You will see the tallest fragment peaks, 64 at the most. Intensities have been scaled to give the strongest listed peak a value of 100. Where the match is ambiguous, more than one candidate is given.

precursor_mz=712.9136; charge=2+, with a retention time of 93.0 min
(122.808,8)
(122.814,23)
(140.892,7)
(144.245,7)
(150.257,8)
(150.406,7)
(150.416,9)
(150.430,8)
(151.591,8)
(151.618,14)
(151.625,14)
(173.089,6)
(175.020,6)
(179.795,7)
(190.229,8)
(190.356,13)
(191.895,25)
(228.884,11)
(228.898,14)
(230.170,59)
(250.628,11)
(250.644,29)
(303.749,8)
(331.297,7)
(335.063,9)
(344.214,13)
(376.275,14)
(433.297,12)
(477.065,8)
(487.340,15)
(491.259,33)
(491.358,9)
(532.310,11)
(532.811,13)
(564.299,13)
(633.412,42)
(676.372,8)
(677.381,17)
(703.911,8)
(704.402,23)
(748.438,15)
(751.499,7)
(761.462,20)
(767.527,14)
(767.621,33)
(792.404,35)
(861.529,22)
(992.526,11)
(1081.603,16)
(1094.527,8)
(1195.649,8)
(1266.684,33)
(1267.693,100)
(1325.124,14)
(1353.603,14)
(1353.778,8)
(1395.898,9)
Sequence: (+229.16)-NGYLDSLGK(+229.16), probability 0.99
Modified residues: a TMT 6/10/11-plex tag on the N-terminus and a TMT 6/10/11-plex tag on K9 | Chemical formula: C58[13C]8H107N13[15N]2O19 | Theoretical neutral mass: 1423.8077 Da | Share of listed intensity explained: 32% | Backbone bonds with an ion: 6 of 8 | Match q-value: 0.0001
Annotation: 230.17 whole tag, 633.41 y4, 792.40 b5, 704.40 prec-NH3 2+, 861.53 y6, 677.38 b4, 1081.60 y8, 748.44 y5, 376.28 y1, 344.21 b1, 564.30 b3, 433.30 y2, 992.53 b7, 703.91 prec-H2O 2+

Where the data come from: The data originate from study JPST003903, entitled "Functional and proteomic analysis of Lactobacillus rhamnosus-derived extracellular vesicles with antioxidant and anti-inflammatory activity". The sample under study is from Lacticaseibacillus rhamnosus. The proteins underwent trypsin digestion. MS/MS fragmentation: HCD.